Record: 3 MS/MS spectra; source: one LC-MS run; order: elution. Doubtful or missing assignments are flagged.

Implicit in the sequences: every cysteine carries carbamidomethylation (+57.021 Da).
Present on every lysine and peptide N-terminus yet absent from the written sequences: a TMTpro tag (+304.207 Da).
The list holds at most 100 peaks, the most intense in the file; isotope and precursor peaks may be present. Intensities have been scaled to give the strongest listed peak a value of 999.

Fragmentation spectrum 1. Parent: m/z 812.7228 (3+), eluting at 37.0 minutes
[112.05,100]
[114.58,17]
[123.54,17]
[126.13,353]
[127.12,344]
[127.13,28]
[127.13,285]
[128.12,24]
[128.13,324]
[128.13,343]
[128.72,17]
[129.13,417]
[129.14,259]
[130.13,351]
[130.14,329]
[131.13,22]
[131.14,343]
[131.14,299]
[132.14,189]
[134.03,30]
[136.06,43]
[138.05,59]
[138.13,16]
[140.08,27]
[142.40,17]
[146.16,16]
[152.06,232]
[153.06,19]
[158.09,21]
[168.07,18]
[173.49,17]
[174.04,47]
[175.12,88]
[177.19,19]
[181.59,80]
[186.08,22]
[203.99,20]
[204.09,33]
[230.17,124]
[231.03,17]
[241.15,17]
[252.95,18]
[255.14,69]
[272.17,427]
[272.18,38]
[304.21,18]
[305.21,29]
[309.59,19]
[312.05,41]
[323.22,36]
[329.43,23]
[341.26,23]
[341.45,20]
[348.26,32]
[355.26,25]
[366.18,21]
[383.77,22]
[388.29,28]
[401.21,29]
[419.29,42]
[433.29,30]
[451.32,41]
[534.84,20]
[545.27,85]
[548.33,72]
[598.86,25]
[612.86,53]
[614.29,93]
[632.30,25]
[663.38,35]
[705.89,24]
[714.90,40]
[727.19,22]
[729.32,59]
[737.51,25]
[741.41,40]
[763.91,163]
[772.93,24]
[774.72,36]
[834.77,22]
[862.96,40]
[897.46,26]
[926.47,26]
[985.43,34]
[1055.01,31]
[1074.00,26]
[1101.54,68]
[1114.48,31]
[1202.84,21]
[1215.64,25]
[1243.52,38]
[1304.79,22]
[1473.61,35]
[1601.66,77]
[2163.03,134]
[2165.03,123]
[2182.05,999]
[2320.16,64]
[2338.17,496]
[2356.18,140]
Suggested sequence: KGATEEEQQDS[+79.9663]GSEPR
Chance of being right: 99%
Alternative assignments: n/a
PTMs: phosphorylation on S11 | Calculated monoisotopic mass: 2435.1463 Da | Stretches of unproven order: G2-A3, T4-E5, E7-Q8, Q9-D10, G12-S13
Marked peaks:
ion	m/z
tag reporter	126.13
tag reporter	127.12
tag reporter	127.13
tag reporter	127.13
tag reporter	128.12
tag reporter	128.13
tag reporter	128.13
tag reporter	129.13
tag reporter	129.14
tag reporter	130.13
tag reporter	130.14
tag reporter	131.13
tag reporter	131.14
tag reporter	131.14
tag reporter	132.14
y1-NH3	158.09
y1	175.12
y2-NH3	255.14
y2	272.17
cleaved tag	305.21
y3	401.21
b3²⁺	433.29
y5	545.27
b5²⁺	548.33
b6²⁺	612.86
y6-H3PO4	614.29
y7-H3PO4	729.32
b1	737.51
b8²⁺	741.41
b10²⁺	862.96
b11-H3PO4²⁺	897.46
y9-H3PO4	985.43
b14-H2O²⁺	1074.00
y10-H3PO4	1114.48
y11-H3PO4	1243.52
y13-H3PO4	1473.61
y15-H3PO4	1601.66

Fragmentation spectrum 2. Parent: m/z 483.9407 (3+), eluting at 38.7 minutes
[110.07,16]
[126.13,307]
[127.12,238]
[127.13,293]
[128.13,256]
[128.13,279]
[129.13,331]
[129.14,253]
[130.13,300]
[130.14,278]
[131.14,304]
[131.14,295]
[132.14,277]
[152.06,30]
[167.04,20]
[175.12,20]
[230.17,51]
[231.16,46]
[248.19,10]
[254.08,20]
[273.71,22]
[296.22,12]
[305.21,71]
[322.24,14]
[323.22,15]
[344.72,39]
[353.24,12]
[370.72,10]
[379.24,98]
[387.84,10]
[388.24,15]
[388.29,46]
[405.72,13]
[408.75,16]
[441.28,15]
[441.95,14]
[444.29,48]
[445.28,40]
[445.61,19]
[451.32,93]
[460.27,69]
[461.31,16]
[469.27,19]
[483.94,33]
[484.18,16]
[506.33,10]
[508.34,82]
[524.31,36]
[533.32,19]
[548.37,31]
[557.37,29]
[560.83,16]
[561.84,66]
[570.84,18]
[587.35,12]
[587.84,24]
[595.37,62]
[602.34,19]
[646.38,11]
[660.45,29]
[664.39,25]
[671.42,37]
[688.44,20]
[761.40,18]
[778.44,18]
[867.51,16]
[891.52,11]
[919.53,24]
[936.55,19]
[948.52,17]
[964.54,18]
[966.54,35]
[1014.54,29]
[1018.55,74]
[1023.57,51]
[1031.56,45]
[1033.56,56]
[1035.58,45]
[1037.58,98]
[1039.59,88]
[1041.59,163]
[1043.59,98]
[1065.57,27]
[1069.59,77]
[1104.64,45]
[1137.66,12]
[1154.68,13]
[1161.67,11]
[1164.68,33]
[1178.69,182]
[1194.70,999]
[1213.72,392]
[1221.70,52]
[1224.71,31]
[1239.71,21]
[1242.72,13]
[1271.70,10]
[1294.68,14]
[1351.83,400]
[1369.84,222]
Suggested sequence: RINS[+79.9663]SGK
Chance of being right: 90%
Alternative assignments: n/a
PTMs: phosphorylation on S4 | Calculated monoisotopic mass: 1448.7998 Da | Stretches of unproven order: I2-N3
Marked peaks:
ion	m/z
tag reporter	126.13
tag reporter	127.12
tag reporter	127.13
tag reporter	128.13
tag reporter	128.13
tag reporter	129.13
tag reporter	129.14
tag reporter	130.13
tag reporter	130.14
tag reporter	131.14
tag reporter	131.14
tag reporter	132.14
b1²⁺	231.16
cleaved tag	305.21
b3²⁺	344.72
b4-H3PO4²⁺	379.24
y1	451.32
b1	461.31
p³⁺	483.94
y2	508.34
b2-NH3	557.37
y3	595.37
a3	660.45
y4-H3PO4	664.39
b3-NH3	671.42
b3	688.44
y5-H3PO4	778.44
y6-H3PO4	891.52

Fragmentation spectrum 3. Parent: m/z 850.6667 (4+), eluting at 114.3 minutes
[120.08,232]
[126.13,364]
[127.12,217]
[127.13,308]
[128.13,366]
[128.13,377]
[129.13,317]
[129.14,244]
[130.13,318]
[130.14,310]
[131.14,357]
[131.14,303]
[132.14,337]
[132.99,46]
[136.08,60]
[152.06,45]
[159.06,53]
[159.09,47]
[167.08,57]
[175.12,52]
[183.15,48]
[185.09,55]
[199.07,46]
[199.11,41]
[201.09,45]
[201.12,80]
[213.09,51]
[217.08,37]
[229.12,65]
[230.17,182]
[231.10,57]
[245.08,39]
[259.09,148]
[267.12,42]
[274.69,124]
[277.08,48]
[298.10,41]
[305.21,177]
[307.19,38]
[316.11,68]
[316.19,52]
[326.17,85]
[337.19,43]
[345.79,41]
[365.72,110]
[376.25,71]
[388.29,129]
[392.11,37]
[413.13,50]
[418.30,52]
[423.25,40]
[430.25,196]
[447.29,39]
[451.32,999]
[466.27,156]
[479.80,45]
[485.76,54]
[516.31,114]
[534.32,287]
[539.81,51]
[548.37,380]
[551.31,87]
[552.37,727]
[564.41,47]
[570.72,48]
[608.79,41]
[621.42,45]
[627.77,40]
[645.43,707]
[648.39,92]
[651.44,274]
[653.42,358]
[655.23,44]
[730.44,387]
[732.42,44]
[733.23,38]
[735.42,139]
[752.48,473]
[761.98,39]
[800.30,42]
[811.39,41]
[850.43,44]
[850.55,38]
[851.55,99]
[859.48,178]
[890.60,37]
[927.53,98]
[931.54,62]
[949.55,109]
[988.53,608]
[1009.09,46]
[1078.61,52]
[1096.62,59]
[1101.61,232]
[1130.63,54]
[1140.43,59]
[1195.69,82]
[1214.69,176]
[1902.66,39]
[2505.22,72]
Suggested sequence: AASPVEELLTM[+15.9949]EDEGNS[+79.9663]DM[+15.9949]LVVTTK
Chance of being right: 65%
Alternative assignments: AASPVEELLT[+79.9663]M[+15.9949]EDEGNSDM[+15.9949]LVVTTK, 30%
The site of the modification is ambiguous.
Marked peaks, assuming the first:
ion	m/z
tag reporter	126.13
tag reporter	127.12
tag reporter	127.13
tag reporter	128.13
tag reporter	128.13
tag reporter	129.13
tag reporter	129.14
tag reporter	130.13
tag reporter	130.14
tag reporter	131.14
tag reporter	131.14
tag reporter	132.14
internal SP-H2O	167.08
internal SP	185.09
internal VT	201.12
internal ED-CO	217.08
internal VE	229.12
internal EE-CO	231.10
internal ED	245.08
internal EE	259.09
internal M[+15.9949]E	277.08
cleaved tag	305.21
internal PVE	326.17
b1	376.25
internal M[+15.9949]ED	392.11
b2	447.29
y1	451.32
b3-H2O	516.31
b3	534.32
y2	552.37
y3	653.42
b5	730.44
y4	752.48
b6	859.48
b7	988.53
b8	1101.61
b9	1214.69

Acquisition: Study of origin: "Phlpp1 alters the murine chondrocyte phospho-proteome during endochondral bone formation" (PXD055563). Sample organism: Mus musculus. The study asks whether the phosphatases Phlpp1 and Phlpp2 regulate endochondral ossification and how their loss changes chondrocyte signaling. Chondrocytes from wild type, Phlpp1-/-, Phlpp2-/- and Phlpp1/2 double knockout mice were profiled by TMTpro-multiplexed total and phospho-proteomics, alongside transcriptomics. Recorded for this sample: material: chondrocytes; extract: phosphopeptide enriched (Fe-NTA); fraction: 04. Proteolysis: trypsin. Data acquired on Orbitrap Fusion Lumos.